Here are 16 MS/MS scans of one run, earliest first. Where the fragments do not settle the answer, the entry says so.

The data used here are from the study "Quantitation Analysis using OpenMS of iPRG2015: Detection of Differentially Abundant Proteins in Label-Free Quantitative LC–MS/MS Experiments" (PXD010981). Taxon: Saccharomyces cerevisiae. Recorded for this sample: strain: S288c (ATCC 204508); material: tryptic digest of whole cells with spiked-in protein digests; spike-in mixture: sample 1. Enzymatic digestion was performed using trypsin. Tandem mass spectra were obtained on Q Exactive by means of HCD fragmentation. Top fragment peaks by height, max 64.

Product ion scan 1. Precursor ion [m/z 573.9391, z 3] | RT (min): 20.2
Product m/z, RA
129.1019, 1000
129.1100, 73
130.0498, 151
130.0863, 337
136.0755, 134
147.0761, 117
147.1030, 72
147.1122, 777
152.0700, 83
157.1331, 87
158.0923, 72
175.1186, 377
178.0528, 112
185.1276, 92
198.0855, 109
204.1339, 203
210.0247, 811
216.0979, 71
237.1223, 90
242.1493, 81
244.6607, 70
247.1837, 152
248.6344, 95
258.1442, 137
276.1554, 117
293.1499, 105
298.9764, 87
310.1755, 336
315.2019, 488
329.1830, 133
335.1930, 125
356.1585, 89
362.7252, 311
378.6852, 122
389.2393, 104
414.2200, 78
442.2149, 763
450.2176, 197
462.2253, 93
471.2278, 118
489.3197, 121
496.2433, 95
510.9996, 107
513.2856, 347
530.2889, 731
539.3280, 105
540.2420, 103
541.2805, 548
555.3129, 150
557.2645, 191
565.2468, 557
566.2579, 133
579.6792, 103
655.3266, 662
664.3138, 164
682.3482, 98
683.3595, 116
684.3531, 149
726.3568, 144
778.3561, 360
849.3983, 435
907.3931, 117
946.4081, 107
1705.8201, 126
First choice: RNGNVNTNANVDDSTK at M+1, probability 99%
Monoisotopic mass: 1717.7980 Da; Order not fixed by the main ion series: R1-N4, S14-T15
Marked peaks: y1-18 = 129.1019, y1-17 = 130.0863, y1 = 147.1122, y3 = 335.1930, b7(2+) = 378.6852, a4 = 414.2200, b4 = 442.2149, y4 = 450.2176, b9-18(2+) = 462.2253, b9(2+) = 471.2278, a5 = 513.2856, b5 = 541.2805, y5 = 565.2468, b6 = 655.3266, y6 = 664.3138, y7 = 778.3561, y8 = 849.3983, y9-17 = 946.4081

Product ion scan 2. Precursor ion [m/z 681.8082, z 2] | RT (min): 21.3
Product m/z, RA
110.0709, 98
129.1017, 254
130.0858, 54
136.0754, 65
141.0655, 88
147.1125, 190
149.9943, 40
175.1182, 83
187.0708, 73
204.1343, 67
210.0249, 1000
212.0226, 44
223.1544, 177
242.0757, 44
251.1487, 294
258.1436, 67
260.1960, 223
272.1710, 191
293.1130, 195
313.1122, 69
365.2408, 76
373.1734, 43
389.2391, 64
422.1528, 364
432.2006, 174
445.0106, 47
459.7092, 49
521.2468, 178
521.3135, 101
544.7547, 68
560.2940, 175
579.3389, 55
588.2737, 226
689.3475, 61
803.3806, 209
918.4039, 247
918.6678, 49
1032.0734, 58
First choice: ADSGLDNEKC[+57.0215]PR at M+1, probability 99%
Monoisotopic mass: 1360.6041 Da; Order not fixed by the main ion series: A1-D2, G4-L5, N7-E8
Marked peaks: y1 = 175.1182, b2 = 187.0708, int. SGL = 258.1436, y2 = 272.1710, b4-18 = 313.1122, int. DSGL = 373.1734, y3 = 432.2006, y7(2+) = 459.7092, y9(2+) = 544.7547, y4 = 560.2940, y10(2+) = 588.2737, y6 = 803.3806, y7 = 918.4039

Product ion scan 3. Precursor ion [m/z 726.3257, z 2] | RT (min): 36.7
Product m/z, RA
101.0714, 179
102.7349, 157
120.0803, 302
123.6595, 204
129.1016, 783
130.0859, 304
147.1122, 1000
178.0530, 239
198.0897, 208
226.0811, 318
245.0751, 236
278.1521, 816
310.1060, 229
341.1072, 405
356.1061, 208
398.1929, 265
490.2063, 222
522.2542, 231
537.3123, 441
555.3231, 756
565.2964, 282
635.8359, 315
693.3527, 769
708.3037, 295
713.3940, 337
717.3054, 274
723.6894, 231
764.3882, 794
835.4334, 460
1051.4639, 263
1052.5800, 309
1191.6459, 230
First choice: QNDEEAAGASTVMK at M+1, probability 90%
Monoisotopic mass: 1449.6406 Da; Order not fixed by the main ion series: Q1-E5, G8-A9, S10-V12
Marked peaks: a1 = 101.0714, y1-18 = 129.1016, y1-17 = 130.0859, y1 = 147.1122, b2-17 = 226.0811, int. DE = 245.0751, y2 = 278.1521, b3-17 = 341.1072, y5 = 565.2964, y7 = 693.3527, parent-17(2+) = 717.3054, y8 = 764.3882, y9 = 835.4334

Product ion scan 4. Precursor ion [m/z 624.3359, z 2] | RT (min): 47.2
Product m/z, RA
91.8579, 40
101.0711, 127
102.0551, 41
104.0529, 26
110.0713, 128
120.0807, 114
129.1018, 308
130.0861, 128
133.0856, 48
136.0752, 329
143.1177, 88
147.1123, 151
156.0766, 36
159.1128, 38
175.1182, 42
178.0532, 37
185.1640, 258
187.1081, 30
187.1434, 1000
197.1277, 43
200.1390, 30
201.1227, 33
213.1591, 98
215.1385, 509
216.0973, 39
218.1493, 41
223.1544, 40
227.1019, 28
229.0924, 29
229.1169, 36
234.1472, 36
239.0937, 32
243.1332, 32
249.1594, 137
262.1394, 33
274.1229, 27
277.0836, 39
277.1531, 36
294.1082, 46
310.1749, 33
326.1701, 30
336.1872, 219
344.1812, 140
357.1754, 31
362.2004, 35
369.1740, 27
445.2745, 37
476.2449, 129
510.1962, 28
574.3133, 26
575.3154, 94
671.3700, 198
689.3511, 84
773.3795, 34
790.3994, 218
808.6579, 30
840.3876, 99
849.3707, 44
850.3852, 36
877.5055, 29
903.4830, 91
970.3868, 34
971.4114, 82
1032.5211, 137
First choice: TLEITNVNNTK at M+1, probability 99%
Monoisotopic mass: 1245.6565 Da; Order not fixed by the main ion series: T1-L2, N9-T10
Marked peaks: imm E = 102.0551, y1-18 = 129.1018, y1-17 = 130.0861, y1 = 147.1123, a2 = 187.1434, b2-18 = 197.1277, b2 = 215.1385, int. TN = 216.0973, int. NN = 229.0924, int. LE = 243.1332, b3-18 = 326.1701, b3 = 344.1812, y3 = 362.2004, y4 = 476.2449, y5 = 575.3154, y6 = 689.3511, y7-17 = 773.3795, y7 = 790.3994, y8 = 903.4830, y9 = 1032.5211

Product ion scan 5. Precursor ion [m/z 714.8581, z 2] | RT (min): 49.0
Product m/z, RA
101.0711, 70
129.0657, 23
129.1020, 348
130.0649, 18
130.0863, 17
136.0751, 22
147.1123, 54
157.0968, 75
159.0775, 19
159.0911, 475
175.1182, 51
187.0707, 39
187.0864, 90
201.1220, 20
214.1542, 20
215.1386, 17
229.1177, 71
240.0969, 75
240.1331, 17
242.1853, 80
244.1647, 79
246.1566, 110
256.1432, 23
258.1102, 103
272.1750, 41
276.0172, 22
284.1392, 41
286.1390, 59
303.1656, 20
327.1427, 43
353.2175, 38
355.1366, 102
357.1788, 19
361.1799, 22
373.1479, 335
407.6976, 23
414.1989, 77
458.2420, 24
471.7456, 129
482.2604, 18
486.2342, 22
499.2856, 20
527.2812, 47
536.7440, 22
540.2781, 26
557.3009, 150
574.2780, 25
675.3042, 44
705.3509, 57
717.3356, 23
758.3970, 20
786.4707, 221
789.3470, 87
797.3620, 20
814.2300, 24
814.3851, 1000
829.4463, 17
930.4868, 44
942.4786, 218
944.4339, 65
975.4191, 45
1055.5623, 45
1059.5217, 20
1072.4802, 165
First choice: EGWIKPC[+57.0215]PPSTR at M+1, probability 99%
Monoisotopic mass: 1426.7027 Da; Order not fixed by the main ion series: E1-G2, P8-T11
Marked peaks: a2 = 159.0775, imm W = 159.0911, y1 = 175.1182, b2 = 187.0707, int. IK = 242.1853, int. PST = 286.1390, b3-18 = 355.1366, b3 = 373.1479, y7(2+) = 407.6976, y8(2+) = 471.7456, b4 = 486.2342, y5-17 = 540.2781, y5 = 557.3009, parent-18(2+) = 705.3509, y6 = 717.3356, y7-17 = 797.3620, y7 = 814.3851, y8 = 942.4786, y9 = 1055.5623

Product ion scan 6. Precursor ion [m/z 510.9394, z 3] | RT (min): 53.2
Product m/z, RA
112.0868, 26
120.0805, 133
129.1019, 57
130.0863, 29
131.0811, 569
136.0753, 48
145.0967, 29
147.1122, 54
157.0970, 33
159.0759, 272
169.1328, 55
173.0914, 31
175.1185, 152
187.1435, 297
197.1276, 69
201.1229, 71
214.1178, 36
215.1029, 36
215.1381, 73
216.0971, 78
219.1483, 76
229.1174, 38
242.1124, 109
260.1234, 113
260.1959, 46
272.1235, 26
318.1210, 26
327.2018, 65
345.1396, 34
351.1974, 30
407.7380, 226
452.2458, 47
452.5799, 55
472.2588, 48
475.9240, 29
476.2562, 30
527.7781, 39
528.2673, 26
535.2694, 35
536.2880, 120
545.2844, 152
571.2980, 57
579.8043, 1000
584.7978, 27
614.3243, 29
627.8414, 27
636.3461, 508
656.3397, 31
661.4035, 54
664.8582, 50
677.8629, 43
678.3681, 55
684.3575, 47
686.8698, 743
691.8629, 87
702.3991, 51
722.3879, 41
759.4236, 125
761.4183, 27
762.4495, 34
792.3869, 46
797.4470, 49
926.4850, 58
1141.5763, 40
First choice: SATLSQEIRPIC[+57.0215]R, probability 99%
Monoisotopic mass: 1529.7984 Da; Order not fixed by the main ion series: P10-C12
Marked peaks: imm R-17 = 112.0868, a2 = 131.0811, int. AT-28 = 145.0967, b2 = 159.0759, int. AT = 173.0914, y1 = 175.1185, int. TL-28 = 187.1435, int. TL-18 = 197.1276, int. LS = 201.1229, int. TL = 215.1381, int. SQ = 216.0971, b3-18 = 242.1124, b3 = 260.1234, y2-17 = 318.1210, int. SQE = 345.1396, y5(2+) = 351.1974, y6(2+) = 407.7380, y7(2+) = 472.2588, y8-17(2+) = 527.7781, y8(2+) = 536.2880, y4 = 545.2844, y9(2+) = 579.8043, y10(2+) = 636.3461, y11-18(2+) = 677.8629, y11-18(2+) isotope = 678.3681, y5-17 = 684.3575, y11(2+) = 686.8698, y12(2+) = 722.3879, y6-17 = 797.4470, y7-17 = 926.4850, y9-17 = 1141.5763

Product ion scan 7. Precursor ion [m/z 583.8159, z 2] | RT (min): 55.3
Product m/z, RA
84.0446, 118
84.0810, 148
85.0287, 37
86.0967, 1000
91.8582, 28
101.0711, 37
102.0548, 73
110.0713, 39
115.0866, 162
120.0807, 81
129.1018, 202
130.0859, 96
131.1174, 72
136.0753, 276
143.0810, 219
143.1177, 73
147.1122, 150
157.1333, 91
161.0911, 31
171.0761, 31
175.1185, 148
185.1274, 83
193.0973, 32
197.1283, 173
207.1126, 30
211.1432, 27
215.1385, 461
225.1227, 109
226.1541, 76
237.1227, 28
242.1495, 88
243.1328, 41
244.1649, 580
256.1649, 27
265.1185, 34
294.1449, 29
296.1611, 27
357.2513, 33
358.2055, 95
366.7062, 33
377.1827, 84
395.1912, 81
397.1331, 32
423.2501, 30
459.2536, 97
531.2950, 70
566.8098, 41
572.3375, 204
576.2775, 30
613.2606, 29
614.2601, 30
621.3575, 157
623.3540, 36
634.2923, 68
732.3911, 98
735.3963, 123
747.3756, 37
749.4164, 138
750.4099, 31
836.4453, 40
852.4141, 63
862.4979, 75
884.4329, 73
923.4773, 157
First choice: ELSTYLTNPK at M+1, probability 90%
Monoisotopic mass: 1164.6027 Da; Order not fixed by the main ion series: E1-L2
Marked peaks: imm E-18 = 84.0446, imm K-17 = 84.0810, imm L/I = 86.0967, a1 = 102.0548, y1-18 = 129.1018, y1-17 = 130.0859, imm Y = 136.0753, y1 = 147.1122, a2 = 215.1385, b2-18 = 225.1227, y2-18 = 226.1541, int. TY-28 = 237.1227, b2 = 243.1328, y2 = 244.1649, int. TY = 265.1185, y3 = 358.2055, y4 = 459.2536, y5 = 572.3375, y6 = 735.3963, y7 = 836.4453, y8 = 923.4773

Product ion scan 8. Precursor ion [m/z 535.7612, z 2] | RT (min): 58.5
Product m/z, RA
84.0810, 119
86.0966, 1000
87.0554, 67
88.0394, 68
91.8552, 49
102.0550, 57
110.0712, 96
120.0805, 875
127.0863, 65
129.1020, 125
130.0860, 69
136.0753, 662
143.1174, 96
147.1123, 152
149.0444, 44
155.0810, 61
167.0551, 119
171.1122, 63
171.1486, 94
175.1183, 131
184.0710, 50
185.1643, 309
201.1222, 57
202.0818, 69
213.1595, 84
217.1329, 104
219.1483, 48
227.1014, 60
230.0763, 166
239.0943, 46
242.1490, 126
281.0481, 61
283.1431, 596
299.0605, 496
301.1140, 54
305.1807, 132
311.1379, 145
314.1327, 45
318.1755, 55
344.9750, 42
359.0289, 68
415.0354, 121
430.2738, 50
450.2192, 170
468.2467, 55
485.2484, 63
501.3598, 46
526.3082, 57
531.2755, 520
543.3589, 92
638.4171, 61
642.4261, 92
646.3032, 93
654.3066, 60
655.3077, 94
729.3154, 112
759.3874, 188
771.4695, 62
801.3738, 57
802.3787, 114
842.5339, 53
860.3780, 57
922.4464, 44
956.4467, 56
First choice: FYLDPESAK at M+1, probability 90%
Monoisotopic mass: 1068.5128 Da; Order not fixed by the main ion series: P5-E6, S7-A8
Marked peaks: imm K-17 = 84.0810, imm L/I = 86.0966, imm D = 88.0394, imm E = 102.0550, imm F = 120.0805, y1-18 = 129.1020, y1-17 = 130.0860, imm Y = 136.0753, y1 = 147.1123, y2-17 = 201.1222, int. PE = 227.1014, a2 = 283.1431, y3 = 305.1807, b2 = 311.1379, int. PES = 314.1327, y5 = 531.2755, y6 = 646.3032, y7 = 759.3874, y8 = 922.4464

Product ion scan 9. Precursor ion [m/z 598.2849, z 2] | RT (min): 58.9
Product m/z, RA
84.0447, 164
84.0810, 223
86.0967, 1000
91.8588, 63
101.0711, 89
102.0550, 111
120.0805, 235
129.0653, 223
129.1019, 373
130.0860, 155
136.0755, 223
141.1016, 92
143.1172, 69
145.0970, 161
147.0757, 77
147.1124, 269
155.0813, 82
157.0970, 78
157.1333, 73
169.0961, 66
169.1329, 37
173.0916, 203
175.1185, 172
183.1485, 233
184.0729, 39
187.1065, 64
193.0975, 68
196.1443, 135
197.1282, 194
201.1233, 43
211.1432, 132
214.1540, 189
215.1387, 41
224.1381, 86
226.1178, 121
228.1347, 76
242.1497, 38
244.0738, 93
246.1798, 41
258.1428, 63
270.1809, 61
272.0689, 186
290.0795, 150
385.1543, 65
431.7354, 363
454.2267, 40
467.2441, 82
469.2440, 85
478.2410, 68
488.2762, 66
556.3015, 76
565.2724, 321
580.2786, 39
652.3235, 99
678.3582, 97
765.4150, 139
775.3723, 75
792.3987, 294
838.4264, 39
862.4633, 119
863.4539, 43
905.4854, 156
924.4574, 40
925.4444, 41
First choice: EC[+57.0215]INLSTAMR at M+1, probability 99%
Monoisotopic mass: 1193.5533 Da; Order not fixed by the main ion series: E1-C2, T7-M9
Marked peaks: imm E-18 = 84.0447, imm L/I = 86.0967, a1 = 102.0550, y1 = 175.1185, b2-18 = 272.0689, b2 = 290.0795, b3-18 = 385.1543, y4 = 478.2410, y5 = 565.2724, y6 = 678.3582, y7-17 = 775.3723, y7 = 792.3987, y8 = 905.4854

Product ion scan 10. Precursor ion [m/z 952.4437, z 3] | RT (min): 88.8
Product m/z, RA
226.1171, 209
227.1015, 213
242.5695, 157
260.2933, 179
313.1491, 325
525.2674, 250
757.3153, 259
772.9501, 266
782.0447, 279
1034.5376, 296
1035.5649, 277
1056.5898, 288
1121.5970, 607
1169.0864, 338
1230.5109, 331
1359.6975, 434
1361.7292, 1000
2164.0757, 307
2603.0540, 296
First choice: QTPEPFDEQSAYNPQSPIAIDFGSSK at M+2, probability 55%; or something unlisted, probability 45%
Marked peaks: int. PQS = 313.1491, y5 = 525.2674, y10 = 1034.5376, y11 = 1121.5970, b11 = 1230.5109

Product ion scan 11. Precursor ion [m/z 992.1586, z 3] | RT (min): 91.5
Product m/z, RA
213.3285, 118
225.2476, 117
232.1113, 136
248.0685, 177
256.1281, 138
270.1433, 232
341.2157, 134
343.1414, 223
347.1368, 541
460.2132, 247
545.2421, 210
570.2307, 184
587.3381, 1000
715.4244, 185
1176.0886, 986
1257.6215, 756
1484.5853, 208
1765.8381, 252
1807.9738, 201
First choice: ISC[+57.0215]VYPGNFESEGFTVEQLTKPEITK at M+1, probability 60%; or something unlisted, probability 40%
Marked peaks: int. SC[+57.0215] = 248.0685, b3-18 = 343.1414, int. SC[+57.0215]V = 347.1368, y5 = 587.3381, y6 = 715.4244, y21(2+) = 1176.0886, y22(2+) = 1257.6215

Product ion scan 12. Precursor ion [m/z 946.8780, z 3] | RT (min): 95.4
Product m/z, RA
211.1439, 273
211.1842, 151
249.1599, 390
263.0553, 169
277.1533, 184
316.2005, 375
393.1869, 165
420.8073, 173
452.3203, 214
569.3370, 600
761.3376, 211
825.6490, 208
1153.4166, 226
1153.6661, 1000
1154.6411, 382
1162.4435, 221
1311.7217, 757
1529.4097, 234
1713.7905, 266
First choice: IYPLIKPGSTVMLLGTPDANLISKPAK at M+1, probability 60%; or something unlisted, probability 40%
Marked peaks: int. PL = 211.1439, a2 = 249.1599, b2 = 277.1533, int. PLIK = 452.3203, y11 = 1153.6661, b22(2+) = 1154.6411, y13 = 1311.7217

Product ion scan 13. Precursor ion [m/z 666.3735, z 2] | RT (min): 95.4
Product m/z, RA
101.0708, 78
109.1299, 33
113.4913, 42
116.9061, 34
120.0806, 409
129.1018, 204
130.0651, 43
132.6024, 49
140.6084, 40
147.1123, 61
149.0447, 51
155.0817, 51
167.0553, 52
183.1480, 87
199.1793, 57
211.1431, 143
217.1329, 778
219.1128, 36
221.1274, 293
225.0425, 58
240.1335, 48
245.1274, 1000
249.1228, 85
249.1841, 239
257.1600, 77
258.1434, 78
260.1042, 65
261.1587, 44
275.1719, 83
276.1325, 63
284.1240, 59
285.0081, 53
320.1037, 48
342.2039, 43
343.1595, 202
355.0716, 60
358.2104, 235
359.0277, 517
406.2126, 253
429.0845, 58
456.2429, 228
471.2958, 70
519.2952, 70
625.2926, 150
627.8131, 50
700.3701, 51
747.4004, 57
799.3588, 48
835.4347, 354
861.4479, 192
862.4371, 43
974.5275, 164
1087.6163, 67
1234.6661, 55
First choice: PFIINDLIMQK, probability 99%
Monoisotopic mass: 1330.7319 Da; Order not fixed by the main ion series: none
Marked peaks: imm Q = 101.0708, imm F = 120.0806, y1-18 = 129.1018, y1 = 147.1123, a2 = 217.1329, b2 = 245.1274, y2-18 = 257.1600, y2-17 = 258.1434, int. MQ = 260.1042, int. FI = 261.1587, y2 = 275.1719, int. DLI = 342.2039, int. IND = 343.1595, b3 = 358.2104, y3 = 406.2126, int. IIND = 456.2429, b4 = 471.2958, y4 = 519.2952, b6 = 700.3701, y6 = 747.4004, y7 = 861.4479, y8 = 974.5275, y9 = 1087.6163, y10 = 1234.6661

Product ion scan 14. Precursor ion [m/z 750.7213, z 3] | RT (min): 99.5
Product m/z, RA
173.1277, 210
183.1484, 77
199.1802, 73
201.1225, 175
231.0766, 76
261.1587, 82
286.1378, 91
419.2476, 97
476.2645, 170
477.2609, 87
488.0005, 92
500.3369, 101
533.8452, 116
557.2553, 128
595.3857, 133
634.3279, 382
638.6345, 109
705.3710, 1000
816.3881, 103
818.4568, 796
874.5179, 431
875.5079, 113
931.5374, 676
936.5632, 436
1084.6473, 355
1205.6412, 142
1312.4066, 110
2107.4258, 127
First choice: LDDPKSPYQC[+57.0215]IILASAGLMR at M+2, probability 90%
Monoisotopic mass: 2247.1392 Da; Order not fixed by the main ion series: L1-I11, S15-A16, L18-R20
Marked peaks: a2 = 201.1225, y3 = 419.2476, y4 = 476.2645, y6 = 634.3279, y7 = 705.3710, y8 = 818.4568, y9 = 931.5374

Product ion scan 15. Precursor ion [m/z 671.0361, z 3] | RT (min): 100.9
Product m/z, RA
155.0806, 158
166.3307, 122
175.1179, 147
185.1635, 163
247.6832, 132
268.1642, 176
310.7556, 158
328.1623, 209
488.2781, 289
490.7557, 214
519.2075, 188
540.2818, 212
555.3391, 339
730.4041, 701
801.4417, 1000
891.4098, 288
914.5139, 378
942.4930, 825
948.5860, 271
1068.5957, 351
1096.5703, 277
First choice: RWLVLC[+57.0215]NPGLAEIIAER at M+1, probability 90%
Monoisotopic mass: 2009.0881 Da; Order not fixed by the main ion series: R1-V4, L5-N7, P8-G9, E12-I13, I14-E16
Marked peaks: int. PG = 155.0806, y1 = 175.1179, int. PGL = 268.1642, y4 = 488.2781, b9-17(2+) = 540.2818, b4 = 555.3391, y6 = 730.4041, y7 = 801.4417, y8 = 914.5139, b7 = 942.4930, y10 = 1068.5957, b9 = 1096.5703

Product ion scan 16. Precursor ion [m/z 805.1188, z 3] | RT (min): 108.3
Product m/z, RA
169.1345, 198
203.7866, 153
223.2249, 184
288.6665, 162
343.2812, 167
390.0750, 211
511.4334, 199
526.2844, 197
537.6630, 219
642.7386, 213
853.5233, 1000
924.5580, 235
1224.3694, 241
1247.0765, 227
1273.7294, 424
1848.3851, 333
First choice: VAPVSEIVNMVPSHVPQILINR at M+1, probability 60%; or something unlisted, probability 40%
Marked peaks: int. PVSEI = 526.2844, y7 = 853.5233, y11 = 1273.7294